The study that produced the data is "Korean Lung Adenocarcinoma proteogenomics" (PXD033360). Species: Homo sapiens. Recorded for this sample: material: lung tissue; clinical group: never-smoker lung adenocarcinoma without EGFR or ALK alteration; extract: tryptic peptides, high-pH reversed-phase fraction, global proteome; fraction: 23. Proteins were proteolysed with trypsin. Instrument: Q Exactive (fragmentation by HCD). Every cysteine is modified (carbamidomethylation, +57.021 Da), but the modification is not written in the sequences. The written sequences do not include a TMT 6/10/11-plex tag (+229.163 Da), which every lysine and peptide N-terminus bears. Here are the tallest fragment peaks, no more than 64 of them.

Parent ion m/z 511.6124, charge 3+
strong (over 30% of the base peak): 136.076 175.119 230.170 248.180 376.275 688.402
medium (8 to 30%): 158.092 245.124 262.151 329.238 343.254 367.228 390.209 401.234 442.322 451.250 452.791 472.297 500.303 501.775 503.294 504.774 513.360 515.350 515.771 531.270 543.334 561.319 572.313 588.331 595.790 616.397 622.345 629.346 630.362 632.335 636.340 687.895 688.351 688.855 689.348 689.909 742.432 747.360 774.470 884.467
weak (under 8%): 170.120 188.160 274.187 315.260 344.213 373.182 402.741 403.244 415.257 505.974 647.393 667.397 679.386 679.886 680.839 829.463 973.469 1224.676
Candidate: LEASRDELQSR [99%]
Modifications: only the fixed ones; Mass error: -0.2 ppm; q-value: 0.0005; Species: Homo sapiens
Ion assignments: 230.170 [intact tag] | 175.119 [y1] | 515.771 [b7(2+)] | 472.297 [b2] | 503.294 [y4] | 632.335 [y5] | 158.092 [y1-NH3] | 543.334 [b3] | 531.270 [y9(2+)] | 747.360 [y6] | 390.209 [y3] | 451.250 [b6(2+)] | 630.362 [b4] | 595.790 [y10(2+)] | 636.340 [b9(2+)] | 572.313 [b8(2+)] | 343.254 [b1] | 262.151 [y2] | 884.467 [b6-NH3] | 245.124 [y2-NH3] | 373.182 [y3-NH3] | 315.260 [a1] | 973.469 [y8-NH3]
Probably co-isolated: NGVELSATRK/3 at m/z 511.64, with 376.275 [y1] | 401.234 [b2] | 500.303 [b3] | 629.346 [b4] | 742.432 [b5] | 829.463 [b6]